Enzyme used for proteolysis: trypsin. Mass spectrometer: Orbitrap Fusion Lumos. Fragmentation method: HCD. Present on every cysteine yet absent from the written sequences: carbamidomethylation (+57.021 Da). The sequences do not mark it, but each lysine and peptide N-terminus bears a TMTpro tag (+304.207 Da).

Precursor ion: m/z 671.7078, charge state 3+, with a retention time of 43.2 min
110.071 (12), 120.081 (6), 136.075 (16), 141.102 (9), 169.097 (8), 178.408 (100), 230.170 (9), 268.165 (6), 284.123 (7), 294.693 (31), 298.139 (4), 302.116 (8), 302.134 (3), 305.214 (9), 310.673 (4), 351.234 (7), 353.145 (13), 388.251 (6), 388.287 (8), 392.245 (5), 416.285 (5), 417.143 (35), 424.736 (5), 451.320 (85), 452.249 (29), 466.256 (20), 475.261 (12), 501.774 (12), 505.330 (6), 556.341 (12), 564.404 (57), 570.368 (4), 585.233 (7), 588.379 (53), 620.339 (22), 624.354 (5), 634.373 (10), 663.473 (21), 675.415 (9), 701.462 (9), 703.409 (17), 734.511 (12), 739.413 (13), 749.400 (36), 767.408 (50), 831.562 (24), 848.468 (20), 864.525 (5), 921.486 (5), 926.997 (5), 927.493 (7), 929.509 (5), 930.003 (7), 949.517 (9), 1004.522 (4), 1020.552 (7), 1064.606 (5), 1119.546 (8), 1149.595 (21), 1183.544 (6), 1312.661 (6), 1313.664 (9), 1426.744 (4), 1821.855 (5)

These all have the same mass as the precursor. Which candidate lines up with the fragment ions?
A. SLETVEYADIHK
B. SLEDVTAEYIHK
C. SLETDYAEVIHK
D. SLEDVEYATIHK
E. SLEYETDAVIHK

B fits best.

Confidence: confident
Fragment annotation: 110.07 [immonium H] | 136.08 [immonium Y] | 284.12 [TAE-H2O internal] | 294.69 [y2^2] | 302.13 [TAE internal] | 305.21 [intact tag] | 351.23 [y3^2] | 392.25 [b1] | 451.32 [y1] | 505.33 [b2] | 570.37 [y2-H2O] | 588.38 [y2] | 624.35 [y8-NH3^2] | 634.37 [b3] | 701.46 [y3] | 749.40 [b4] | 848.47 [b5] | 864.53 [y4] | 949.52 [b6] | 1020.55 [b7] | 1064.61 [y6] | 1149.60 [b8] | 1312.66 [b9]